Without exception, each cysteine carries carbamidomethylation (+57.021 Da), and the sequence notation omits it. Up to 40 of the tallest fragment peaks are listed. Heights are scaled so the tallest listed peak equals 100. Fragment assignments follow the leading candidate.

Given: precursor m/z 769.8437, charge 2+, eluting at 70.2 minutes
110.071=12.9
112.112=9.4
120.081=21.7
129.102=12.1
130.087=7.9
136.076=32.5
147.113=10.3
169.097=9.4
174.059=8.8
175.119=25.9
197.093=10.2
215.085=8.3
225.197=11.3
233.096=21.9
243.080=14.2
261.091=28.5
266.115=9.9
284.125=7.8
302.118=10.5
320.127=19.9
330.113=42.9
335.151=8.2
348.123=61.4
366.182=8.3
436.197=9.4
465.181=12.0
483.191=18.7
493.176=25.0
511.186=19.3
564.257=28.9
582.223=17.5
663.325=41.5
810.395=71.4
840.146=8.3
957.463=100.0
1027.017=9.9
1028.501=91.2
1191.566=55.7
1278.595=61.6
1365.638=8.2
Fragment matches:
mz,ion
120.08,imm F
136.08,imm Y
174.06,b1+
175.12,y1+
233.10,a2+
243.08,b2-H2O+
261.09,b2+
320.13,a3+
330.11,b3-H2O+
335.15,y2+
348.12,b3+
366.18,int AFF
436.20,y3+
483.19,a4+
493.18,b4-H2O+
511.19,b4+
564.26,y4+
582.22,b5+
663.33,y5+
810.40,y6+
957.46,y7+
1028.50,y8+
1191.57,y9+
1278.60,y10+
1365.64,y11+
First choice: [Acetyl]-MSSYAFFVQTCR
Confidence: 99%
Alternative assignments: none in contention
Monoisotopic mass: 1537.6694 Da
Mass error: +2.3 ppm
Matched intensity: 85%
Observed mass: 1537.673 Da

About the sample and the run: Species: Homo sapiens. Recorded for this sample: clinical group: histologically normal; time: adult; material: prostate; extract: SDS-PAGE gel protein fractionation; method: gel fractionation, LTQ Orbitrap Elite; fraction: 18. The digesting enzyme was trypsin. Fragmentation type: HCD.